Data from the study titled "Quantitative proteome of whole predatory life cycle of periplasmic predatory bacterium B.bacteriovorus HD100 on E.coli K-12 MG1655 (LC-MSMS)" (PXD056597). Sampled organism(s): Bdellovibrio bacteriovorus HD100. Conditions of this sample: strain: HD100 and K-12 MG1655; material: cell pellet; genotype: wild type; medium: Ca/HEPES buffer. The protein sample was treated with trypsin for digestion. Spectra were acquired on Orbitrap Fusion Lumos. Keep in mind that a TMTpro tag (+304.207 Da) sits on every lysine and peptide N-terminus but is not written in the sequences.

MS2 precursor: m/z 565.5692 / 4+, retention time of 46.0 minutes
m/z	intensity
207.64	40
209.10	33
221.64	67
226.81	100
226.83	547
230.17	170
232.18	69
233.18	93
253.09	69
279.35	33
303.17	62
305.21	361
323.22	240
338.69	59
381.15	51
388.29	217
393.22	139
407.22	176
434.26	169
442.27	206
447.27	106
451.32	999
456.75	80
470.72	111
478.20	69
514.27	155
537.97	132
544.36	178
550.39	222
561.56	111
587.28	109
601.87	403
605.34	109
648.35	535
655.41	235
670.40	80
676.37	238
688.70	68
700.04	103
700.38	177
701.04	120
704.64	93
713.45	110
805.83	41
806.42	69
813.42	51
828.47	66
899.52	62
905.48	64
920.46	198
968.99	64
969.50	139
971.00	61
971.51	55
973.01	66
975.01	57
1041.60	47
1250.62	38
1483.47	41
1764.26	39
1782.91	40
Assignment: EVDTGNHDKGFK
Reliability: 0.99
Other contenders: nothing close
Modifications: only the fixed ones
Theoretical neutral mass: 2258.2477 Da
Share of listed intensity explained: 40%
Backbone bonds with an ion: 8 of 11
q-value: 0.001
From protein: Protein-export membrane protein SecF (secF, Q6MKZ3)
Residues: 225-236
Protein's organism: Bdellovibrio bacteriovorus
Observed mass: 2258.248 Da
Stretches of unproven order: V2-D3, T4-G5, G10-F11
Fragment assignments:
ion	m/z
y1 +K	451.32
y3 +GF	655.41
y4^2 +K	544.36
y5^2 +D	601.87
y6^2 +H	670.40
y6^3	447.27
y9^3 +TGN	537.97
b1 +E	434.26
b3 +VD	648.35
b5 +TG	806.42
b6 +N	920.46
tag ion	305.21